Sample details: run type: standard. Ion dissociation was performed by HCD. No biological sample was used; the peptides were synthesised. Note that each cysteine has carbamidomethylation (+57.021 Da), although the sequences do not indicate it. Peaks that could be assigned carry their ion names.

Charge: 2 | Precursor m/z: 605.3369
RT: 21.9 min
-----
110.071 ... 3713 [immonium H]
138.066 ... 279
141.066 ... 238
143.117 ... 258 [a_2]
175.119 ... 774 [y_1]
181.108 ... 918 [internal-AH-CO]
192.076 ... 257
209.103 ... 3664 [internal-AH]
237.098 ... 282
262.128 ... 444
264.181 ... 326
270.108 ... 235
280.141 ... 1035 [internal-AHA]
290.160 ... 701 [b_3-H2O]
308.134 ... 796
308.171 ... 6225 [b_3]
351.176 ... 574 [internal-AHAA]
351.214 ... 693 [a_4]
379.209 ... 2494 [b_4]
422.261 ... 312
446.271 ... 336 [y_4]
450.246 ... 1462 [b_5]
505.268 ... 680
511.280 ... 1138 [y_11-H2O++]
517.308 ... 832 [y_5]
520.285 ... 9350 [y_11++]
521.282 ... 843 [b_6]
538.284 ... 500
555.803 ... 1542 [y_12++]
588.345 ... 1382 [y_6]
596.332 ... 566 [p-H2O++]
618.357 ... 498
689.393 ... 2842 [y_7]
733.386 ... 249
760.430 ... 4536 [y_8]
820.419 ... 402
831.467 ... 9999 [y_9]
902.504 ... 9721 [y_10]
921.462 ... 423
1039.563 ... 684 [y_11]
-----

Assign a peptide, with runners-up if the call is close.
* VAHAAATAAASLR	99%

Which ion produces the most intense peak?
m/z 831.467 is labelled y_9, which refers to the last 9 residues (AATAAASLR), charge 1+.

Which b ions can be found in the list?
b3, b4, b5 and b6.

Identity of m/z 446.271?
m/z 446.271 is labelled y_4, which refers to the last 4 residues (ASLR), charge 1+.

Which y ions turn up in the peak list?
y1, y4, y5, y6, y7, y8, y9, y10, y11 and y12.